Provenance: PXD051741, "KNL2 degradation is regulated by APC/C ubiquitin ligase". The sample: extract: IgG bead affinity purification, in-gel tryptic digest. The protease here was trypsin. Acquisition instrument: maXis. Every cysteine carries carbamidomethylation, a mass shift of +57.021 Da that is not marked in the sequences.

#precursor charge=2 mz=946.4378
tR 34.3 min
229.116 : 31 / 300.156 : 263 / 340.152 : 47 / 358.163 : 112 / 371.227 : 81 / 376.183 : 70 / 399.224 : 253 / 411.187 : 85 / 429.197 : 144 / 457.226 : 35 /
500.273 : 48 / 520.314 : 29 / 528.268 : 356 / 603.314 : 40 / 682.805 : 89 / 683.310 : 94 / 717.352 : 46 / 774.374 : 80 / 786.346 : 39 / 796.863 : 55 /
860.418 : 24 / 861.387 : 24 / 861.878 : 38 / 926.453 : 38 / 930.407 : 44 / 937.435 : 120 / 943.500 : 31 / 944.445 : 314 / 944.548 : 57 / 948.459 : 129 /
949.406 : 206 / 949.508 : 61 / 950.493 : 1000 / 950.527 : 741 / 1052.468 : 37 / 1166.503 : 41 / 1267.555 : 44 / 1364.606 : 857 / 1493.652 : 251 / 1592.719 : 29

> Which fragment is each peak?
376.183 y4
603.314 y7 +GGI
717.352 y9 +GG
774.374 y10 +G
937.435 y11 +Y
1052.468 y12 +D
1166.503 y13 +N
1267.555 y14 +T
1364.606 y15 +P
682.805 y15^2+
1493.652 y16 +E
1592.719 y17 +V
796.863 y17^2+
861.387 y18^2+ +E
300.156 b3 +AVE
399.224 b4 +V
528.268 b5 +E
371.227 a4
500.273 a5
229.116 int. VE
340.152 int. EVE-H2O
358.163 int. EVE
457.226 int. VEVE
683.310 y15^2+ isotope

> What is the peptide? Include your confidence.
AVEVEPTNDYGGGGGIGGDK
Confidence in the match: 99%
Could also be: n/a

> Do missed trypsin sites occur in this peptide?
No, none.